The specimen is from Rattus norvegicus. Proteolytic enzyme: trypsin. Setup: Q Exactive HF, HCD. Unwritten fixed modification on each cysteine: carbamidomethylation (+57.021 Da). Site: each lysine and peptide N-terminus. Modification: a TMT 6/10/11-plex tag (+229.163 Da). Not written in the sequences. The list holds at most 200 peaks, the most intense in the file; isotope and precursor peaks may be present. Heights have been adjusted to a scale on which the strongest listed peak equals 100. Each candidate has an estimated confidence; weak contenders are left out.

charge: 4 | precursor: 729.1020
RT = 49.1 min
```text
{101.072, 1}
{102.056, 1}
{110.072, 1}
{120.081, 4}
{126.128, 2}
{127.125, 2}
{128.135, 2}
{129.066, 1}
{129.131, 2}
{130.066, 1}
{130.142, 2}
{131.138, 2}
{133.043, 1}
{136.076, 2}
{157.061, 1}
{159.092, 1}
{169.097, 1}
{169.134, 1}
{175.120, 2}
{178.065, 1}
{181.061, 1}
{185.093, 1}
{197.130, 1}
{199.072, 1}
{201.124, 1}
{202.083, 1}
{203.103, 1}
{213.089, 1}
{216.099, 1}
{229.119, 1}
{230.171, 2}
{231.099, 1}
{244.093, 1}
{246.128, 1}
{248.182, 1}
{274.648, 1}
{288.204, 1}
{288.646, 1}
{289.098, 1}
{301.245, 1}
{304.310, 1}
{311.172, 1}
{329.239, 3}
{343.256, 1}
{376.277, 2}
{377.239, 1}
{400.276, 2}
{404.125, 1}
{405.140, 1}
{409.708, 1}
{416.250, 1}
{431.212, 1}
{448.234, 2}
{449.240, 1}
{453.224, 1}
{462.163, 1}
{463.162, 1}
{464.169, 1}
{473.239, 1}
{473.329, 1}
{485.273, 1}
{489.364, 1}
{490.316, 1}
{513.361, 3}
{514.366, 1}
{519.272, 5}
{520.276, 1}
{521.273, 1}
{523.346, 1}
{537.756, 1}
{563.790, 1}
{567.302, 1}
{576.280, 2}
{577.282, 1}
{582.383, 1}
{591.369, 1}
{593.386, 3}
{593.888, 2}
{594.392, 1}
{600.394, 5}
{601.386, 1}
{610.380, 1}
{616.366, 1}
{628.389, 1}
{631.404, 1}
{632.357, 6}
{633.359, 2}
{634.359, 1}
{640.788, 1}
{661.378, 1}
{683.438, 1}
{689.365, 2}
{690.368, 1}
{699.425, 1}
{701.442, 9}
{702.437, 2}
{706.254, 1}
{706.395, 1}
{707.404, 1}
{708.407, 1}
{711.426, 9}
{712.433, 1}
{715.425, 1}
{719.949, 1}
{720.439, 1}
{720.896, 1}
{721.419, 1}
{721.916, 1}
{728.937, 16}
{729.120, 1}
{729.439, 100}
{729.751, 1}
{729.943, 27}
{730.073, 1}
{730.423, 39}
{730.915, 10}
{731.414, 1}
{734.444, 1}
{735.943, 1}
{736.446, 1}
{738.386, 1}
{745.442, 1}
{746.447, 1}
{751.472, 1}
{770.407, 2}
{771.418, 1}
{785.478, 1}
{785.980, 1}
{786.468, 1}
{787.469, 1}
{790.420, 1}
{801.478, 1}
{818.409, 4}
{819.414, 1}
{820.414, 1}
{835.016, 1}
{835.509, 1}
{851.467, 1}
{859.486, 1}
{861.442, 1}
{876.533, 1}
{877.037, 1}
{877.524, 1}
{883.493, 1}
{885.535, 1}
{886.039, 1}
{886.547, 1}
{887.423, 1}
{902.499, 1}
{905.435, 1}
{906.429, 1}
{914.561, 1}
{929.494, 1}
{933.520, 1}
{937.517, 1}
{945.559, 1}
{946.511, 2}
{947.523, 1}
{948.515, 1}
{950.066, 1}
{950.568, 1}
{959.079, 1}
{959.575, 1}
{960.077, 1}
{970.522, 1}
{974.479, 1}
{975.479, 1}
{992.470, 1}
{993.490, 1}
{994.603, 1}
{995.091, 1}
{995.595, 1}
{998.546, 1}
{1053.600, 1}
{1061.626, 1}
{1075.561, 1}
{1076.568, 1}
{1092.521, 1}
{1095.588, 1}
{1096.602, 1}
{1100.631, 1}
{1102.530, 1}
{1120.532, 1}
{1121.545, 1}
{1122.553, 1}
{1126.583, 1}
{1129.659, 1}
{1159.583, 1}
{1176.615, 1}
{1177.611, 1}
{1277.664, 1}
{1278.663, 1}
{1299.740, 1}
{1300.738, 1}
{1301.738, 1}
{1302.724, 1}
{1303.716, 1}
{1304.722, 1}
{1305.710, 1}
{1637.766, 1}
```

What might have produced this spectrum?
WCLESSQCQDLTTESNLLACIR, almost certain

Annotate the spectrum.
- Imm-Q, 101.072
- Imm-E, 102.056
- reporter, 126.128
- reporter, 127.125
- reporter, 128.135
- reporter, 129.131
- reporter, 130.142
- reporter, 131.138
- Imm-C(cam), 133.043
- Imm-W, 159.092
- y1, 175.120
- whole tag, 230.171
- y2, 288.204
- CQD internal, 404.125
- b1, 416.250
- y3-NH3, 431.212
- y3, 448.234
- y3 isotope, 449.240
- SSQC internal, 463.162
- SSQC internal isotope, 464.169
- y4, 519.272
- y4 isotope, 520.276
- b2, 576.280
- b2 isotope, 577.282
- y5, 632.357
- y5 isotope, 633.359
- y5 2nd isotope, 634.359
- a3, 661.378
- b3, 689.365
- b3 isotope, 690.368
- y6, 745.442
- y6 isotope, 746.447
- b4, 818.409
- b4 isotope, 819.414
- b4 2nd isotope, 820.414
- y7, 859.486
- b5-H2O, 887.423
- b5, 905.435
- y8-NH3, 929.494
- y8, 946.511
- y8 isotope, 947.523
- b6, 992.470
- y9, 1075.561
- y9 isotope, 1076.568
- b7-H2O, 1102.530
- b7, 1120.532
- b7 isotope, 1121.545
- b7 2nd isotope, 1122.553
- y10-NH3, 1159.583
- y10, 1176.615
- y10 isotope, 1177.611
- y11, 1277.664
- y11 isotope, 1278.663